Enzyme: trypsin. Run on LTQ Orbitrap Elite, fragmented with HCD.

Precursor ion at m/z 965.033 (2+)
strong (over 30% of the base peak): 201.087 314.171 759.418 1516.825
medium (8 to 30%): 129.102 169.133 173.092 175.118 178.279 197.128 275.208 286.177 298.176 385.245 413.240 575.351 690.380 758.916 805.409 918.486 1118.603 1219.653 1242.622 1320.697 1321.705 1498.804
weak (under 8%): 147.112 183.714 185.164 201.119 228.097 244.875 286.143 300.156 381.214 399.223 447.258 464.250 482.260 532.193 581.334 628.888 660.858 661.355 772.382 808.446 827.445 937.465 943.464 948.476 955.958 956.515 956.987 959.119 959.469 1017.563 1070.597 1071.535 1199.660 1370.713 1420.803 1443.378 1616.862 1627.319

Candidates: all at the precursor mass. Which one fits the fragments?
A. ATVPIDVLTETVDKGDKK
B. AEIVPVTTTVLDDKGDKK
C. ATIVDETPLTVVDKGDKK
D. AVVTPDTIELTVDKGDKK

The answer is B. Matched b and y fragment ions: 6 for A, 18 for B, 8 for C and 5 for D.

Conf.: firm
Ions assigned:
129.102	y1-H2O
147.112	y1
169.133	internal-VP-CO
173.092	a2
197.128	internal-VP
201.087	b2
275.208	y2
286.177	a3
298.176	internal-PVT
314.171	b3
385.245	a4
399.223	internal-PVTT
413.240	b4
447.258	y4
575.351	y5
660.858	y12²⁺
661.355	y12²⁺ 13C
690.380	y6
758.916	y14²⁺
759.418	y14²⁺ 13C
805.409	y7
808.446	y15²⁺
918.486	y8
956.515	prec-NH3²⁺
1017.563	y9
1118.603	y10
1219.653	y11
1320.697	y12
1321.705	y12 13C
1498.804	y14-H2O
1516.825	y14